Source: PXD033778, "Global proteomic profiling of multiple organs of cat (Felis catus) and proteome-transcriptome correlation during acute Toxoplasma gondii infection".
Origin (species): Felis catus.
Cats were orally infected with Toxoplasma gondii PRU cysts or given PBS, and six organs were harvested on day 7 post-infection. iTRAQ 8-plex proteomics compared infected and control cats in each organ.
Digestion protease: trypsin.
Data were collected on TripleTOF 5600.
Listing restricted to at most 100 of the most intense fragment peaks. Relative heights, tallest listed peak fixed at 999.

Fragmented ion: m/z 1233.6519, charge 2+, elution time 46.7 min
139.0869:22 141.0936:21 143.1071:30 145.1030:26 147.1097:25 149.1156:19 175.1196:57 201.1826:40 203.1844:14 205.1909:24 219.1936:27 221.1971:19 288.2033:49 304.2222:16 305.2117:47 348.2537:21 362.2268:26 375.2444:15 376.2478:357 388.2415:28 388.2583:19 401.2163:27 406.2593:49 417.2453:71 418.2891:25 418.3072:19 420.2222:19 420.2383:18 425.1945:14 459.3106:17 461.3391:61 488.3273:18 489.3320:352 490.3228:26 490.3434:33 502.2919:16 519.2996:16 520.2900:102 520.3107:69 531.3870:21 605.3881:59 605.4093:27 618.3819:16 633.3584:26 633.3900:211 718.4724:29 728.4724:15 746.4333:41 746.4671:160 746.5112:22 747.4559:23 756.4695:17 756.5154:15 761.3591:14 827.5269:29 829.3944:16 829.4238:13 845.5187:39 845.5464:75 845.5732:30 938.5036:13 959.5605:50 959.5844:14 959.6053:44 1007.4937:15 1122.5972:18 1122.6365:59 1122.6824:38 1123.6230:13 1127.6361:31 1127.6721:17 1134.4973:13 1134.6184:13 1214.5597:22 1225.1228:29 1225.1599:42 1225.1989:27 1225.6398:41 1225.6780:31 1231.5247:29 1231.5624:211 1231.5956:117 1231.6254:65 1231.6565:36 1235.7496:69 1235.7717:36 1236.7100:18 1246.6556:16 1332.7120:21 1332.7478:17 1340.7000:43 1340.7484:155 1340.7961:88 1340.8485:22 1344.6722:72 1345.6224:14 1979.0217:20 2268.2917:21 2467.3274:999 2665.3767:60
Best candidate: (itraq8)-TNLIVNYLPQNMTQDELR (0.99)
Elemental formula: C100[13C]7H176N29[15N]O34S
Bonds covered: 11 of 17
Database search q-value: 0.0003
Protein match: ELAV-like protein (ELAVL1, A0ABI8AG74)
Residues: 20-37
Precursor neutral mass: 2465.289 Da
Residues whose order the peaks leave open: P9-D15
Fragment matches:
175.12 → y1
288.20 → y2
417.25 → y3
1231.56 → y10
1344.67 → y11
406.26 → b1
520.31 → b2
633.39 → b3
746.47 → b4
845.55 → b5
959.58 → b6
1122.64 → b7
1235.75 → b8
1214.56 → y10-NH3
502.29 → b2-H2O
728.47 → b4-H2O
827.53 → b5-H2O
605.39 → a3
1225.12 → precursor-NH3 2+
305.21 → whole tag